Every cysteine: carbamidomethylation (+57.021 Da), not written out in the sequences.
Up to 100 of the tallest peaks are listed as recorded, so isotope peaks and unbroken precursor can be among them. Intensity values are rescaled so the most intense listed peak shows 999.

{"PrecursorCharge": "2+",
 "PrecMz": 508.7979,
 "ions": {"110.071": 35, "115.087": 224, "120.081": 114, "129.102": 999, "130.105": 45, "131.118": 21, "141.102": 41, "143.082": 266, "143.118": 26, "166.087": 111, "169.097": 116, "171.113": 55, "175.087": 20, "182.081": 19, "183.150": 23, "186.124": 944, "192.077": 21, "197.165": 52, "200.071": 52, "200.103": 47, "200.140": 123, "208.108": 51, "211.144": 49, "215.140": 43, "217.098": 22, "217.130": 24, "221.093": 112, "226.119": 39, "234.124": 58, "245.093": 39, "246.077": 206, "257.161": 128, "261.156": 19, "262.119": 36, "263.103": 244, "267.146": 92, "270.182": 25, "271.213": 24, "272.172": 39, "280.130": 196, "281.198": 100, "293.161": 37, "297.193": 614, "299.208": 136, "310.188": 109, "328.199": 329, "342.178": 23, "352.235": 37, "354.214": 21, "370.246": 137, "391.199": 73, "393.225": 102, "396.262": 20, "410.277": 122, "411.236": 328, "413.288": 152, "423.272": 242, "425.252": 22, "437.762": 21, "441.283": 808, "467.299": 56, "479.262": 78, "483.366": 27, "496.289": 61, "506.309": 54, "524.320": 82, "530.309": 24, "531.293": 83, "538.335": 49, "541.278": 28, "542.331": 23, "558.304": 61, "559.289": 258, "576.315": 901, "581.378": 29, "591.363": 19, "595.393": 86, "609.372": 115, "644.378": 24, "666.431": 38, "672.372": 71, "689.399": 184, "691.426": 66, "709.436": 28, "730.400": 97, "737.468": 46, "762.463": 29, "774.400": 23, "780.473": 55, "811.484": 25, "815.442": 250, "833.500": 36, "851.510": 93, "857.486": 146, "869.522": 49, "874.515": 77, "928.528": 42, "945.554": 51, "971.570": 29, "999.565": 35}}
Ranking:
  AAGKIPAKNF 99%
Elemental formula: C47H77N13O12; Precursor mass error: -0.2 ppm; Bonds covered: 9 of 9; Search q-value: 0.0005; Organism: Caenorhabditis elegans; Order taken from the database: none
Ion assignments:
- 186.124: internal-GK
- 576.315: y5
- 441.283: b5
- 297.193: internal-PAK
- 328.199: b4
- 411.236: internal-PAKN
- 143.082: b2
- 559.289: y5-NH3
- 263.103: y2-NH3
- 423.272: b5-H2O
- 115.087: a2
- 280.130: y2
- 689.399: y6
- 413.288: a5
- 857.486: y8-NH3
- 370.246: internal-AGKI
- 299.208: internal-GKI
- 257.161: internal-AGK
- 200.140: internal-AK
- 410.277: internal-KIPA
- 169.097: internal-PA
- 609.372: b7
- 120.081: imm. F
- 166.087: y1
- 310.188: b4-H2O
- 851.510: b9
- 479.262: y4
- 874.515: y8
- 391.199: y3-NH3
- 672.372: y6-NH3
- 945.554: y9
- 538.335: b6
- 211.144: internal-IP
- 200.103: b3
- 737.468: b8
- 928.528: y9-NH3
- 141.102: internal-PA-CO
- 833.500: b9-H2O
- 262.119: y2-H2O
- 581.378: a7
- 183.150: internal-IP-CO
- 437.762: y8++
- 396.262: internal-GKIP
- 261.156: b6-NH3++
- 591.363: b7-H2O

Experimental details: Organism(s): Caenorhabditis elegans. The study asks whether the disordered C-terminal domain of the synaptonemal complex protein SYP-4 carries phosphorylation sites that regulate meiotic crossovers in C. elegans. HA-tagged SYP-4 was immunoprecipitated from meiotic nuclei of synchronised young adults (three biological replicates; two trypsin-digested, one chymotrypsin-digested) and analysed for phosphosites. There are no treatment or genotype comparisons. Sample details: strain: syp-4::ha(ie29); gfp::cosa-1(meIs8); genotype: HA-tagged SYP-4, GFP-tagged COSA-1; material: meiotic nuclei from germline; time: young adult (48 hours after L1); medium: peptone-enriched nematode growth medium with E. coli OP50; treatment: bait: anti-HA antibody (SYP-4::HA); extract: anti-HA immunoprecipitation, in-gel digestion. Proteolytic enzyme: chymotrypsin.